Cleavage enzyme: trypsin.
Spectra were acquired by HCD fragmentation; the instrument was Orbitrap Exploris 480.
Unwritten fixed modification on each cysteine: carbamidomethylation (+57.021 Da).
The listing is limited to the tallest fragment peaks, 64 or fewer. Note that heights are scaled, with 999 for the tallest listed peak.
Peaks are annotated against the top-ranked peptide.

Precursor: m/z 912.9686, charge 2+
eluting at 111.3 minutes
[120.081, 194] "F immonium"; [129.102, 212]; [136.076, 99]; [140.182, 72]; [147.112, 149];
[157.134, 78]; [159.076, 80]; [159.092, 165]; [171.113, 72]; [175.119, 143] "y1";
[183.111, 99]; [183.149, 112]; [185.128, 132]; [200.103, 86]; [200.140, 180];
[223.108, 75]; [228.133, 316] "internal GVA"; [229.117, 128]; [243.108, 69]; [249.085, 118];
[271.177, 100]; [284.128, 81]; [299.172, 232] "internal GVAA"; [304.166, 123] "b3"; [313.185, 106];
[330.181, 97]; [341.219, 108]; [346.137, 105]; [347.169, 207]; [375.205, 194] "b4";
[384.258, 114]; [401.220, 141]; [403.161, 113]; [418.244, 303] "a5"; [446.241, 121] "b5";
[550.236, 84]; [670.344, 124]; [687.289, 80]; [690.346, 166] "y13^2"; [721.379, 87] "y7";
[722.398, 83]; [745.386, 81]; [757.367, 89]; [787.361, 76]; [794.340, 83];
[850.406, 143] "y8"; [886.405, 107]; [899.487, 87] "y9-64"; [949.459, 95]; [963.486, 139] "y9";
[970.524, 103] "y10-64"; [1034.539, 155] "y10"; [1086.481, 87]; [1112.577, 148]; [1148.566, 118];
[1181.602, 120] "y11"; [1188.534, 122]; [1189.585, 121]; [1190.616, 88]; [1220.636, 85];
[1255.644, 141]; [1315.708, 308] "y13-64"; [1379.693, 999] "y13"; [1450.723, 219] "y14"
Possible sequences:
* FGVAAPTFAIEGM(+15.99)TLAGR	0.99
Modified residues: oxidation on M13 | Elemental formula: C82H129N21O24S | Calculated monoisotopic mass: 1823.9240 Da | Precursor mass error: -0.7 ppm | Intensity explained: 46% | Measured neutral mass: 1823.923 Da | Residues whose order the peaks leave open: F1-V3, P6-T7, G12-G17